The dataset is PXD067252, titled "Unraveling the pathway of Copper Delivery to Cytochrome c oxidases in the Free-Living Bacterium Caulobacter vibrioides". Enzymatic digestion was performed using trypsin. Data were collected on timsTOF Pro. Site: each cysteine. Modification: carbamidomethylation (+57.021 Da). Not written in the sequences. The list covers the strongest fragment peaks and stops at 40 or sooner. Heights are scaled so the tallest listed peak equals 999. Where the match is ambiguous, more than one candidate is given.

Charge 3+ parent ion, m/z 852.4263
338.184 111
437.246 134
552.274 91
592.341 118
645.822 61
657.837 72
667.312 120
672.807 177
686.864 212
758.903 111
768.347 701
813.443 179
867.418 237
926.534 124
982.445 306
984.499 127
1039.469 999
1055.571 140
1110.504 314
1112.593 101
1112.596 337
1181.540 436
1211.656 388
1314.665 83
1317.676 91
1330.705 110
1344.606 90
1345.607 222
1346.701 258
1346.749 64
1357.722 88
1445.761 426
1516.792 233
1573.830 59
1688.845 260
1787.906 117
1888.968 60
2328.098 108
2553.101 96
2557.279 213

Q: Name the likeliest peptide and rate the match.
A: VKPGTASTAIEGVYAAGDVTDDVYR - 99%

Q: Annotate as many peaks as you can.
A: 1039.47 y9, 768.35 y6, 1181.54 y11, 1445.76 b15, 1211.66 b13, 1112.60 b12, 1110.50 y10, 982.45 y8, 1688.85 b18, 867.42 y7, 1516.79 b16, 813.44 b9, 672.81 y12(2+), 1055.57 b11, 437.25 y3, 926.53 b10, 667.31 y5, 1787.91 b19, 338.18 y2, 758.90 b16(2+), 2328.10 y23, 552.27 y4, 1344.61 y12, 1888.97 b20, 1573.83 b17

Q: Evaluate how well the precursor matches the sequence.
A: By calculation the m/z is 852.4256, which means an error of +0.8 ppm.